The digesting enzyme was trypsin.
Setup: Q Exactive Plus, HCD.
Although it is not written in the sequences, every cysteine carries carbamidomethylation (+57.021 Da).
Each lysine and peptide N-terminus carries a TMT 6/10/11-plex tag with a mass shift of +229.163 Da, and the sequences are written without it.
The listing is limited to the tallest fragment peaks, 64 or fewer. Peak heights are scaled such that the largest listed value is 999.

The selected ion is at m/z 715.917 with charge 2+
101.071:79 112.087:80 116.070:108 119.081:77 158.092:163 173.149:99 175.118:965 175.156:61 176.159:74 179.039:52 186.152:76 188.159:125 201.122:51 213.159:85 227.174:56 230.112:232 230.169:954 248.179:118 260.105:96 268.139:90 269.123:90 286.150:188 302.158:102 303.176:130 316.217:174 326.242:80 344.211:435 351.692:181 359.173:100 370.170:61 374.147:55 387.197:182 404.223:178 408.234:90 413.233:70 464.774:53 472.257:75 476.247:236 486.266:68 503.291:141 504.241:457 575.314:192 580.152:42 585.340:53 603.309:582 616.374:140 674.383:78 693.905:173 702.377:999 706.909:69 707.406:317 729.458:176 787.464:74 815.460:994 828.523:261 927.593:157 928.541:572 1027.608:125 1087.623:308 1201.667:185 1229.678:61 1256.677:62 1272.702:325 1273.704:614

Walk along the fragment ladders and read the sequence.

From precursor m/z 715.917 and charge 2+, the neutral mass comes to 1429.819 Da.

The y-ion series, read from the C-terminus, with a start of 19.018 (water plus a proton):
y1 175.118: +156.100 = R
y2 303.176: +128.058 = Q
y3 404.223: +101.047 = T
y4 503.291: +99.068 = V
y5 616.374: +113.083 = L/I
y6 729.458: +113.084 = L/I
y7 828.523: +99.065 = V
y8 927.593: +99.070 = V
y9 1087.623: +160.030 = C(+57.02)
From the last y ion to the intact peptide (MH+): 343.20 = N with the terminal +229.16

Reading the b ions from the N-terminus, with a proton (1.007) as the start:
b1 344.211: +343.204 = N with the terminal +229.16
b2 504.241: +160.030 = C(+57.02)
b3 603.309: +99.068 = V
b4 702.377: +99.068 = V
b5 815.460: +113.083 = L/I
b6 928.541: +113.081 = L/I
b7 1027.608: +99.067 = V
Whole peptide (MH+, less water) minus the last b ion: 385.21 = a gap, not read here

Record: peptide NCVVLLVTQR, matched; mass 1429.828 Da, calculated. These steps cannot tell L from I.

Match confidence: near certain
Identified fragments: 101.07 [imm Q] | 112.09 [imm R-NH3] | 158.09 [y1-NH3+] | 175.12 [y1+] | 201.12 [int VT] | 213.16 [int VL] | 227.17 [int LL] | 230.11 [int TQ] | 230.17 [whole tag] | 260.11 [int CV] | 286.15 [y2-NH3+] | 303.18 [y2+] | 316.22 [a1+] | 326.24 [int VLL] | 344.21 [b1+] | 359.17 [int CVV] | 387.20 [y3-NH3+] | 404.22 [y3+] | 472.26 [int CVVL] | 476.25 [a2+] | 486.27 [y4-NH3+] | 503.29 [y4+] | 504.24 [b2+] | 575.31 [a3+] | 603.31 [b3+] | 616.37 [y5+] | 674.38 [a4+] | 702.38 [b4+] | 706.91 [prec-H2O++] | 707.41 [prec-NH3++] | 729.46 [y6+] | 787.46 [a5+] | 815.46 [b5+] | 828.52 [y7+] | 927.59 [y8+] | 928.54 [b6+] | 1027.61 [b7+] | 1087.62 [y9+]